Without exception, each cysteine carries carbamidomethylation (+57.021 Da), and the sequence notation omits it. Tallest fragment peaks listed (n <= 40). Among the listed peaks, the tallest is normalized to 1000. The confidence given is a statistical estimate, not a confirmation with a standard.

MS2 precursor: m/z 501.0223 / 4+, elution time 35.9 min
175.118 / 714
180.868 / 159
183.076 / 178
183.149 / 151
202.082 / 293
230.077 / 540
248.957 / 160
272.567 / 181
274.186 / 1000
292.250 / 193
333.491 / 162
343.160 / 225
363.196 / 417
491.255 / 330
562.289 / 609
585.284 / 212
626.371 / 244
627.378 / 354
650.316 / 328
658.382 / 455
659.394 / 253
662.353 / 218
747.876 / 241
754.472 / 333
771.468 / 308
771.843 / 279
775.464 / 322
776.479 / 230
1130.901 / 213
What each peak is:
mz,ion
175.118,y1 +R
363.196,y3 +ST
491.255,y4 +Q
562.289,y5 +A
626.371,b5
754.472,b6 +K
343.160,int. DGVA
Best match: LRGWLKSNVNDGVAQSTR, fairly high
Share of listed intensity explained: 31%; Backbone bonds with an ion: 6 of 17; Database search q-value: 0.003; Protein's organism: Mus musculus; Precursor neutral mass: 2000.060 Da

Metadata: The sample was sourced from Mus musculus. Cell proteins acetone-precipitated, dissolved in urea, trypsin-digested, reduced with DTT, alkylated with IAA, C18 cleanup; C18 Hypersil Gold 90 min gradient; Q Exactive DDA top7, CID with ion-trap fragment spectra; spectral counting. The enzyme used for digestion was trypsin. Instrument: Q Exactive.